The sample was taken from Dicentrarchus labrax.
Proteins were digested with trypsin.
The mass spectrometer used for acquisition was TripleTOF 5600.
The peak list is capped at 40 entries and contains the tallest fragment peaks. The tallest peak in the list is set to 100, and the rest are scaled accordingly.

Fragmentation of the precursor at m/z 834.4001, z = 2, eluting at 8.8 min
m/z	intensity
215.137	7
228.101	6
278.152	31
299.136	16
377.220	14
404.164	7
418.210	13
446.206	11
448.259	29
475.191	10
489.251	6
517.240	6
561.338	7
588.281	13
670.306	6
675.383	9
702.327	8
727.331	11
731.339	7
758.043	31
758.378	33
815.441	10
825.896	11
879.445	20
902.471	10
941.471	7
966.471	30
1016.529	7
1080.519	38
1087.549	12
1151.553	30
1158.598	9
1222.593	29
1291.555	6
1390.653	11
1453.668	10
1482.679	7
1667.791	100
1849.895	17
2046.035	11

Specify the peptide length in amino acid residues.
16 residues.

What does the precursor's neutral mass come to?
Result 1666.786 Da; calc: (m/z − 1.00728) × 2.

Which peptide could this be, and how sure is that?
1. ITGC[+71.0371]AANSGM[+15.9949]NIAVMK [confident]

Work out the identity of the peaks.
215.137 (b2), 278.152 (y2), 377.220 (y3), 418.210 (a4), 446.206 (b4), 448.259 (y4), 489.251 (a5), 517.240 (b5), 561.338 (y5), 588.281 (b6), 675.383 (y6), 702.327 (b7), 727.331 (y14++), 815.441 (y8-CH4SO), 825.896 (parent-NH3++), 879.445 (y8), 902.471 (y9-CH4SO), 966.471 (y9), 1080.519 (y10), 1087.549 (y11-CH4SO), 1151.553 (y11), 1158.598 (y12-CH4SO), 1222.593 (y12), 1291.555 (b13), 1390.653 (b14), 1453.668 (y14), 1667.791 (parent)

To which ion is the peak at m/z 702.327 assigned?
It is b7 at m/z 702.327: the first 7 residues (ITGCAAN), charge 1+.